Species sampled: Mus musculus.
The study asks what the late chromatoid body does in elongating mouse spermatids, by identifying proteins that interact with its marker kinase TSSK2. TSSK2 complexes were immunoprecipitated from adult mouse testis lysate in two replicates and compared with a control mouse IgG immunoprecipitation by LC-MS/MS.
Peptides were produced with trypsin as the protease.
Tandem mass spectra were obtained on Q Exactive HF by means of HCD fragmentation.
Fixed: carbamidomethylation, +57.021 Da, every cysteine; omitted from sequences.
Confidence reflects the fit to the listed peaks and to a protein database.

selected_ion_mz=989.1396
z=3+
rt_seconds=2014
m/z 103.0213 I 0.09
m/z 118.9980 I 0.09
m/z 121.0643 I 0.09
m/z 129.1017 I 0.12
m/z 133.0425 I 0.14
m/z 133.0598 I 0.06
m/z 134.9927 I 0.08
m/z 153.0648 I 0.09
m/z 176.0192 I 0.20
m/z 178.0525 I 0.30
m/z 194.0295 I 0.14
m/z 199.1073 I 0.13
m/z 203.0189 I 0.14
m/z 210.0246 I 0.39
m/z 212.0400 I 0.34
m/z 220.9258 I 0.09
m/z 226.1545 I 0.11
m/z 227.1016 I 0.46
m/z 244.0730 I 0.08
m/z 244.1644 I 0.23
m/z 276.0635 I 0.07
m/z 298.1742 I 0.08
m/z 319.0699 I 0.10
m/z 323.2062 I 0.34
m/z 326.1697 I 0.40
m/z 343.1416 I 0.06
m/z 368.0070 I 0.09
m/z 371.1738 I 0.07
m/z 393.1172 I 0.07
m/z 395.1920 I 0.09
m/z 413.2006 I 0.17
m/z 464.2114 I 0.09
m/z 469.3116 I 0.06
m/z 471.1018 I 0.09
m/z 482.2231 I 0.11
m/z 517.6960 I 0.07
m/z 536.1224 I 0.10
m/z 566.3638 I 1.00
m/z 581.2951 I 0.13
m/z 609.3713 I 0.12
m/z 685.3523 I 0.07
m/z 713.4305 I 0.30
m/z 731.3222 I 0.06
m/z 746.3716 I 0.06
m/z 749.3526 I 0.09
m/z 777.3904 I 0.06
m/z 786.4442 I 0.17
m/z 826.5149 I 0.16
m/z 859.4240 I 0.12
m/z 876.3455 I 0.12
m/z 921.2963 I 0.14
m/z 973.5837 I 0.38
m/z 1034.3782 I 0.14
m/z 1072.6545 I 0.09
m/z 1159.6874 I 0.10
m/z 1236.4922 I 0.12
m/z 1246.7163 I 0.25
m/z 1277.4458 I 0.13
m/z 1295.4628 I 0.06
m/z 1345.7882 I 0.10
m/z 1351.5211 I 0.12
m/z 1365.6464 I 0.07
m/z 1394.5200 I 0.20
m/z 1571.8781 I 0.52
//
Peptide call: (+43.01)-DCGCKPCICTVPEVSSVFIFPPKPK
Confidence in the match: likely
Precursor neutral mass: 2964.397 Da
Annotation: y(1)-H2O (129.1017) | Imm-C(cam) (133.0425) | int(PE-CO) (199.1073) | y(2)-H2O (226.1545) | int(PE) (227.1016) | y(2) (244.1644) | int(TVP) (298.1742) | b(2) (319.0699) | int(PPK) (323.2062) | int(VPE) (326.1697) | int(PCI) (371.1738) | int(PEVS) (413.2006) | y(4) (469.3116) | b(8)++ (517.6960) | b(4) (536.1224) | y(5) (566.3638) | y(6) (713.4305) | int(PCICTV) (731.3222) | y(14)++ (786.4442) | y(7) (826.5149) | b(7) (921.2963) | y(8) (973.5837) | b(8) (1034.3782) | y(9) (1072.6545) | y(10) (1159.6874) | y(11) (1246.7163) | b(10)-H2O (1277.4458) | b(10) (1295.4628) | y(12) (1345.7882) | b(11) (1394.5200) | y(14) (1571.8781)